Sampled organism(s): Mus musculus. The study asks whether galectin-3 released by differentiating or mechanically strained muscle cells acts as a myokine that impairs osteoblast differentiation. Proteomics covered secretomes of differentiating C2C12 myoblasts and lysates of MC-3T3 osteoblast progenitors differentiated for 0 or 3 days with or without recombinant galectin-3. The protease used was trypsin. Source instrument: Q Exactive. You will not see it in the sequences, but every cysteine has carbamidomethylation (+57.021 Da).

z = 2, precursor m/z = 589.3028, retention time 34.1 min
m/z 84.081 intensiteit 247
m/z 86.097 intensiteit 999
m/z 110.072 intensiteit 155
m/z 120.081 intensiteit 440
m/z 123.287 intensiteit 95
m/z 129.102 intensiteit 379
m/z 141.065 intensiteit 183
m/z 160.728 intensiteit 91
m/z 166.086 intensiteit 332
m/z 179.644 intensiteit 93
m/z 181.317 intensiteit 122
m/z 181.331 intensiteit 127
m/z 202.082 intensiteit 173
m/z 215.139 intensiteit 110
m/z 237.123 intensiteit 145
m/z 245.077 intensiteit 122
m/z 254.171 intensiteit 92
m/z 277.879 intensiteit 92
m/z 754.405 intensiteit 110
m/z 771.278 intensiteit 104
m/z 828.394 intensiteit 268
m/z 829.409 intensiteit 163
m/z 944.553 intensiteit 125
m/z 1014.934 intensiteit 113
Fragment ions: 166.086 [y1 +F]; 237.123 [y2 +A]; 202.082 [b2 +SN]; 828.394 [b7]; 86.097 [Imm-L/I]; 120.081 [Imm-F]
Suggested sequence: SNVQRQDIAF
Probability correct: 70%
Runners-up: none close
Observed mass: 1176.591 Da